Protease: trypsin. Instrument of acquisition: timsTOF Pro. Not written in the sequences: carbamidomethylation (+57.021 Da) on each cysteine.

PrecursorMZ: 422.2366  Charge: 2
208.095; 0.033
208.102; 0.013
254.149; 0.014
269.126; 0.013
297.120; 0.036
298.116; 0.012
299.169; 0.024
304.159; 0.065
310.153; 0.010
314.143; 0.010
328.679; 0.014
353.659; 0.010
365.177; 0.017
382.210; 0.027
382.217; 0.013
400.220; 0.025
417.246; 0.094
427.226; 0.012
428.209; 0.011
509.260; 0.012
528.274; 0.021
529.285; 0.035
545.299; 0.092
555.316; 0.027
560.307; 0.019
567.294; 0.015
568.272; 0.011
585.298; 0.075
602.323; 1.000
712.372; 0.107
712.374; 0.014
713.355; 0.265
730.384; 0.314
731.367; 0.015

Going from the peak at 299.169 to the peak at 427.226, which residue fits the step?
Gap of 128.057 observed, consistent with residue mass 128.059 for glutamine (Q).

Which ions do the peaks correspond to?
602.323  y5
730.384  y6
713.355  y6-NH3
417.246  y3
545.299  y4
585.298  y5-NH3
304.159  y2
400.220  y3-NH3
299.169  b3
528.274  y4-NH3
712.374  y6-H2O
427.226  b4
428.209  internal-GQIE
314.143  internal-QGQ

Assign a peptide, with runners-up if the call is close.
LQGQIER 99%

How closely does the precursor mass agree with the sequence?
Error -2.8 ppm vs. calculated m/z 422.2378.

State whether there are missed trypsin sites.
Zero missed sites.

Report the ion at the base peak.
The ion y5 gives the peak at m/z 602.323; it corresponds to the last 5 residues (GQIER), charge 1+.